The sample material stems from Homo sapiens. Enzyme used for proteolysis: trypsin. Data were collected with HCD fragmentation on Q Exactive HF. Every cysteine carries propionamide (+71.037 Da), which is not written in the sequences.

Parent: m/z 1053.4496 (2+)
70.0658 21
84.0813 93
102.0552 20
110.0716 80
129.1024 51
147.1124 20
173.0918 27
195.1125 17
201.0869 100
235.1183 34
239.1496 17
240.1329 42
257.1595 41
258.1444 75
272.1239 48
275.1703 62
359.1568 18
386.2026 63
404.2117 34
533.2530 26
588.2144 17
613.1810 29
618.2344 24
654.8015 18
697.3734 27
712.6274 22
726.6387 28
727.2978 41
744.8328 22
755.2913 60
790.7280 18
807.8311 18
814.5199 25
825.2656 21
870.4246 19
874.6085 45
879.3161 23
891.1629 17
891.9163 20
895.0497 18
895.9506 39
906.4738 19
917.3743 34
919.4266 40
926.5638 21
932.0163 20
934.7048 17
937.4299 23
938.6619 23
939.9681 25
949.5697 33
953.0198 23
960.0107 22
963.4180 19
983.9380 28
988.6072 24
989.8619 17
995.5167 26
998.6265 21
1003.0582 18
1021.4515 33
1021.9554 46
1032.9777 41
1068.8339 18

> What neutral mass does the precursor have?
In daltons, 2104.885, from (m/z − 1.00728) × 2.

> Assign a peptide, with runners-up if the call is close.
AEASSGDHPTDTEM(+15.99)KEEQK
Estimated confidence: confident
Not ruled out: n/a

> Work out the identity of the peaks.
70.0658 Imm-P | 84.0813 Imm-K-NH3 | 102.0552 Imm-E | 110.0716 Imm-H | 129.1024 y1-H2O+ | 147.1124 y1+ | 173.0918 a2+ | 201.0869 b2+ | 257.1595 y2-H2O+ | 258.1444 y2-NH3+ | 272.1239 b3+ | 275.1703 y2+ | 359.1568 b4+ | 386.2026 y3-H2O+ | 404.2117 y3+ | 533.2530 y4+ | 618.2344 b7+ | 727.2978 a8+ | 744.8328 y12++ | 755.2913 b8+ | 919.4266 y7-H2O+ | 937.4299 y7+ | 1021.4515 y8-NH3+

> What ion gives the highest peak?
m/z 201.0869 is identified as b2+, representing the first 2 residues (AE), charge 1+.

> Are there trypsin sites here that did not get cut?
1 missed, following K15.